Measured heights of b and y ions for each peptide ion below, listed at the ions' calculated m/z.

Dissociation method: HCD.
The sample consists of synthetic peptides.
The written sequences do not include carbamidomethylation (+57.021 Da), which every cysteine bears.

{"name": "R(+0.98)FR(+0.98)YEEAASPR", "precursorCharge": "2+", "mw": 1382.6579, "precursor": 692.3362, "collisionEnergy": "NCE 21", "peak_mz": [359.204, 922.427, 272.172, 759.363, 630.321, 501.278, 430.241, 613.794, 305.161, 462.246, 540.259, 1079.512, 1025.469, 625.309, 1112.501, 605.280, 754.352, 1226.580, 175.119, 883.394, 954.432], "abundance": [100, 92, 67, 54, 39, 34, 33, 32, 31, 29, 27, 27, 10, 9, 7, 6, 5, 5, 3, 3, 3], "ion": ["y3", "y8", "y2", "y7", "y6", "y5", "y4", "y10++", "b2", "b3", "y9++", "y9", "b8", "b4", "b9", "b10++", "b5", "y10", "y1", "b6", "b7"]}

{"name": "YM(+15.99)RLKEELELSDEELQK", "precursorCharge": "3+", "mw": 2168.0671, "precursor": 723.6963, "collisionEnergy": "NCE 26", "peak_mz": [848.400, 661.345, 604.803, 961.484, 540.281, 891.417, 1090.526, 762.374, 761.368, 1011.988, 147.113, 483.739, 646.341, 704.861, 947.959, 826.895, 708.386, 517.298, 275.171, 388.255, 1203.610, 419.218, 837.429, 966.471, 580.291, 311.106, 1208.598, 481.245], "abundance": [100, 80, 72, 61, 56, 34, 33, 32, 28, 21, 20, 19, 17, 17, 17, 15, 14, 13, 11, 11, 8, 7, 7, 7, 4, 3, 3, 2], "ion": ["y7", "b10++", "b9++", "y8", "b8++", "b14++", "y9", "b12++", "y6", "b16++", "y1", "b7++", "y5", "b11++", "b15++", "b13++", "b5", "y4", "y2", "y3", "y10", "b6++", "b6", "b7", "b4", "b2", "b9", "y8++"]}

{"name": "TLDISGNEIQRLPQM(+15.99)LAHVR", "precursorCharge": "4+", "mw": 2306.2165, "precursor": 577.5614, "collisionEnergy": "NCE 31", "peak_mz": [932.994, 682.883, 215.139, 330.166, 739.425, 889.478, 622.332, 803.946, 618.853, 484.261, 967.514, 742.403, 595.367, 411.246, 482.283, 175.119, 860.967, 660.027, 870.461, 540.803, 593.321, 274.187], "abundance": [100, 52, 45, 43, 43, 33, 27, 23, 20, 19, 17, 13, 11, 10, 10, 9, 9, 4, 4, 3, 3, 2], "ion": ["y16++", "y11++", "b2", "b3", "y12++", "y15++", "y16+++", "y13++", "y10++", "y8++", "y8", "y6", "y5", "y3", "y4", "y1", "y14++", "y17+++", "y7", "y9++", "y15+++", "y2"]}

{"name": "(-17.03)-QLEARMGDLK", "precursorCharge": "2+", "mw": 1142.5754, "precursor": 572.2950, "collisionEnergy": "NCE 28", "peak_mz": [884.393, 260.197, 147.113, 997.477, 563.286, 395.716, 354.166, 432.245, 581.304, 712.345, 225.123, 769.366], "abundance": [100, 59, 16, 15, 9, 5, 2, 2, 2, 2, 1, 1], "ion": ["b8", "y2", "y1", "b9", "y5", "y7++", "b3", "y4", "b5", "b6", "b2", "b7"]}

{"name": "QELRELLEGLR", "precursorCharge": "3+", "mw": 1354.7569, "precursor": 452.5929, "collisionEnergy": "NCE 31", "peak_mz": [474.267, 345.224, 549.835, 587.351, 175.119, 614.356, 493.293, 700.435, 769.420, 288.203, 656.336, 829.478, 258.108, 294.179, 591.330, 328.672], "abundance": [100, 63, 52, 48, 26, 23, 11, 6, 5, 4, 4, 4, 2, 2, 2, 1], "ion": ["y4", "y3", "y9++", "y5", "y1", "y10++", "y8++", "y6", "b6", "y2", "b5", "y7", "b2", "y5++", "b10++", "b5++"]}

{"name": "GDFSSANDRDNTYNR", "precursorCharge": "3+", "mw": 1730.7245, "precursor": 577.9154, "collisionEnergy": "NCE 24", "peak_mz": [706.811, 663.295, 780.345, 619.779, 584.260, 320.124, 173.056, 407.156, 527.239, 469.726, 452.225, 667.316], "abundance": [100, 84, 31, 27, 14, 8, 7, 5, 3, 2, 1, 1], "ion": ["y12++", "y11++", "y13++", "y10++", "y9++", "b3", "b2", "b4", "y8++", "y7++", "y3", "y5"]}

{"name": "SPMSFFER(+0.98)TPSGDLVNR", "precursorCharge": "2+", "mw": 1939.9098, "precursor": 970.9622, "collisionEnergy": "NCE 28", "peak_mz": [857.448, 958.495, 501.314, 1391.691, 403.165, 1244.623, 1115.580, 316.133, 289.162, 826.344, 697.301, 185.092, 550.233, 1538.760, 1625.792, 175.119, 673.363, 388.230, 760.395, 983.429], "abundance": [100, 66, 18, 16, 15, 15, 13, 12, 11, 11, 10, 9, 9, 6, 6, 5, 5, 3, 3, 3], "ion": ["y8", "y9", "y4", "y12", "b4", "y11", "y10", "b3", "y2", "b7", "b6", "b2", "b5", "y13", "y14", "y1", "y6", "y3", "y7", "b8"]}

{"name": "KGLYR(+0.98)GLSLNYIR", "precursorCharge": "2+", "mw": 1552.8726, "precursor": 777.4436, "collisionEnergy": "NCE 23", "peak_mz": [935.531, 765.425, 175.119, 462.271, 1092.616, 1425.785, 1255.679, 678.393, 789.462, 565.309, 713.396, 878.509, 1379.768, 288.203, 619.356, 684.885, 299.208], "abundance": [100, 18, 14, 12, 12, 12, 11, 8, 8, 6, 5, 4, 4, 3, 3, 3, 2], "ion": ["y8", "y6", "y1", "b4", "y9", "y12", "y10", "y5", "b7", "y4", "y12++", "y7", "b12", "y2", "b5", "y11++", "b3"]}

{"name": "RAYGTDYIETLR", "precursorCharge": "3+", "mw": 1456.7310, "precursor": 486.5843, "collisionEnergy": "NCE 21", "peak_mz": [518.293, 827.368, 664.305, 631.377, 389.251, 316.192, 414.188, 448.230, 397.724, 549.278, 794.441, 940.452, 175.119, 470.730, 288.203, 259.650, 332.656, 909.468, 535.251], "abundance": [100, 64, 52, 31, 21, 15, 10, 8, 7, 6, 6, 6, 5, 5, 4, 2, 2, 2, 1], "ion": ["y4", "b7", "b6", "y5", "y3", "y5++", "b7++", "b4", "y6++", "b5", "y6", "b8", "y1", "b8++", "y2", "y4++", "b6++", "y7", "b9++"]}

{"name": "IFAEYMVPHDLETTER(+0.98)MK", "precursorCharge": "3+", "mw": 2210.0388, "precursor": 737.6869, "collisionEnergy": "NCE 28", "peak_mz": [261.160, 679.324, 1357.642, 975.950, 728.859, 332.197, 875.911, 940.432, 1123.530, 630.798, 967.454, 1049.485, 278.153, 794.379, 854.412, 461.239, 766.376, 147.113, 435.238, 895.419, 1260.589], "abundance": [100, 99, 73, 71, 26, 25, 25, 22, 21, 20, 19, 19, 17, 17, 15, 6, 6, 5, 5, 4, 4], "ion": ["b2", "y11++", "y11", "y16++", "y12++", "b3", "y14++", "y15++", "y9", "y10++", "b16++", "y17++", "y2", "y13++", "b7", "b4", "y6", "y1", "y3", "y7", "y10"]}

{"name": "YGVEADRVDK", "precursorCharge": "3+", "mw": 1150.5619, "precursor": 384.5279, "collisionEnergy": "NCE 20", "peak_mz": [494.757, 466.246, 416.712, 221.092, 832.416, 352.190, 703.373, 147.113, 259.158, 262.140, 320.160, 517.309, 632.336], "abundance": [100, 27, 19, 9, 6, 5, 5, 3, 1, 1, 1, 1, 1], "ion": ["y9++", "y8++", "y7++", "b2", "y7", "y6++", "y6", "y1", "y4++", "y2", "b3", "y4", "y5"]}

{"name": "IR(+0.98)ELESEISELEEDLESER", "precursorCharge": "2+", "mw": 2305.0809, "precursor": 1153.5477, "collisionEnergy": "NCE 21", "peak_mz": [1335.591, 1006.432, 971.504, 391.194, 1119.516, 877.390, 1448.675, 520.236, 1300.663, 858.420, 1248.559, 748.347, 642.346, 1664.750, 271.176, 400.219, 1187.579, 1429.706, 633.320, 1058.536, 175.119, 513.303, 304.162, 729.378, 1577.718, 1793.792, 1558.748, 1786.859, 1915.902, 1018.463], "abundance": [100, 63, 53, 50, 49, 34, 28, 27, 27, 26, 26, 25, 24, 23, 21, 20, 19, 19, 17, 16, 15, 15, 10, 10, 10, 10, 9, 5, 4, 3], "ion": ["y11", "y8", "b8", "y3", "y9", "y7", "y12", "y4", "b11", "b7", "y10", "y6", "b5", "y14", "b2", "b3", "b10", "b12", "y5", "b9", "y1", "b4", "y2", "b6", "y13", "y15", "b13", "b15", "b16", "y17++"]}

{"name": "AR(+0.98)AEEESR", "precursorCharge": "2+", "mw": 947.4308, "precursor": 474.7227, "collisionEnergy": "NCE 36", "peak_mz": [720.316, 649.279, 520.236, 175.119, 262.151, 391.194, 229.130], "abundance": [100, 41, 37, 32, 26, 12, 8], "ion": ["y6", "y5", "y4", "y1", "y2", "y3", "b2"]}